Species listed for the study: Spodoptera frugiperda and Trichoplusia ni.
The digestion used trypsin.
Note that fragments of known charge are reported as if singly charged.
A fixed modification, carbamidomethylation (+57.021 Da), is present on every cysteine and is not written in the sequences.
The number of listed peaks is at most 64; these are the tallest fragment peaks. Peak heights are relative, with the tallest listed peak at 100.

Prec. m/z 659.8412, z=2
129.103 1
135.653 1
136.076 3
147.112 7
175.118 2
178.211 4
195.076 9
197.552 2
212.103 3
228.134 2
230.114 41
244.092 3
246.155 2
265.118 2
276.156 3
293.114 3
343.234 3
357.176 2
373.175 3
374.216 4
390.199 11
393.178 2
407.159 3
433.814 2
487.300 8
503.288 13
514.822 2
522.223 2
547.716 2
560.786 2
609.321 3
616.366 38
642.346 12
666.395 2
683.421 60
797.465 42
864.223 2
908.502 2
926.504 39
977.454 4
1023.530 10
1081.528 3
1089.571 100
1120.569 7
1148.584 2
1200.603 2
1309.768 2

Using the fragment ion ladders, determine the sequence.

Precursor m/z 659.8412, charge 2+, neutral mass 1317.668 Da.

y series, read from the C-terminus, starting from water plus a proton (19.018):
y1 175.118: +156.100 = R
y2 246.155: +71.037 = A
y3 374.216: +128.061 = Q
y4 487.300: +113.084 = L/I
y6 683.421: +196.121 = tentatively P + V, order unknown
y7 797.465: +114.044 = N
y8 926.504: +129.039 = E
y9 1089.571: +163.067 = Y
Whole peptide (MH+) minus the last y ion: 229.10 = tentatively Q + T, order unknown

b series, reading in from the N-terminus, initial value a proton (1.007):
b2 230.114: +229.107 = tentatively Q + T, order unknown
b3 393.178: +163.064 = Y
b4 522.223: +129.045 = E

What the steps support is {229.107}YEN{196.121}LQAR; they leave the rest open. Mass does not tell L from I, so L stands for either.

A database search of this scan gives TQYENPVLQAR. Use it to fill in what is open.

229.107: TQ, 229.106 by calculation
196.121: PV, 196.121 by calculation
The whole peptide comes to 1317.668 Da, against 1317.668 measured.

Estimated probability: 99%
Ion assignments: 175.118: y1 | 246.155: y2 | 374.216: y3 | 487.300: y4 | 683.421: y6 | 797.465: y7 | 926.504: y8 | 1089.571: y9 | 609.321: y10(2+) | 230.114: b2 | 393.178: b3 | 522.223: b4 | 666.395: y6-NH3 | 908.502: y8-H2O | 1200.603: y10-NH3 | 212.103: b2-H2O | 244.092: internal EN | 265.118: internal YE-CO | 293.114: internal YE | 407.159: internal YEN | 136.076: imm. Y